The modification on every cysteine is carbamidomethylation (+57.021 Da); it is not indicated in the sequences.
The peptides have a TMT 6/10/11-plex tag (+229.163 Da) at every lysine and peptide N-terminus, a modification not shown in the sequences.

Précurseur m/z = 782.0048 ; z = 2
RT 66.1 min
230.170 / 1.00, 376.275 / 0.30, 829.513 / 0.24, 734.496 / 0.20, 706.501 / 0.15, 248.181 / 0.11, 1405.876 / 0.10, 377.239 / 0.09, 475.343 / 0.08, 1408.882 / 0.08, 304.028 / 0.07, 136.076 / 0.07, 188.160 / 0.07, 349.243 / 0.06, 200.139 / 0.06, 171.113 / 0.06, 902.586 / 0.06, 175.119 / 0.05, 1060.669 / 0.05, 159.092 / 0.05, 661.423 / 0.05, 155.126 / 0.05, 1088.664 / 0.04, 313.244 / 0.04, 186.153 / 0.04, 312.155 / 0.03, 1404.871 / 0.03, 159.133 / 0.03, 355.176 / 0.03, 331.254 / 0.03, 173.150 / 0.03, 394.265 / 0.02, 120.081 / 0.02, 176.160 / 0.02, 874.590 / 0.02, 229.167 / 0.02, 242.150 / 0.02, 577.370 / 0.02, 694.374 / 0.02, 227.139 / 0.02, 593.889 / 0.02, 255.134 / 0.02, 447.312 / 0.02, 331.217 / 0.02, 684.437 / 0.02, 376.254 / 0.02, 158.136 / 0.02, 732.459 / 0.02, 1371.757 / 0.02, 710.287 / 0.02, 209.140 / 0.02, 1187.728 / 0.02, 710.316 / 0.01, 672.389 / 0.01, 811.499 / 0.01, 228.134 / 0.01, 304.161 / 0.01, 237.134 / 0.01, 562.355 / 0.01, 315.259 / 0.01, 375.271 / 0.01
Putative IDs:
* FKPAWVK [99%]
PTMs: only the fixed ones
Chemical formula: C69[13C]12H126N13[15N]3O14
Calculated monoisotopic mass: 1561.9953 Da
Mass error: -0.2 ppm
Explained intensity: 65%
Cleavages seen: 6 of 6
Observed mass: 1561.995 Da
Order not fixed by the main ion series: none
Peak labels:
230.170  cleaved tag
376.275  y1+
829.513  y5+
734.496  b2+
706.501  a2+
377.239  b1+
475.343  y2+
349.243  a1+
902.586  b4+
1060.669  a5+
159.092  Imm-W
661.423  y3+
1088.664  b5+
355.176  PAW internal
120.081  Imm-F
874.590  a4+
593.889  y6++
732.459  y4+
1187.728  b6+

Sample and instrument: Taxonomy: Mus musculus. Sample conditions: material: liver. Protein digestion was performed with trypsin. The instrument in this experiment was Q Exactive HF.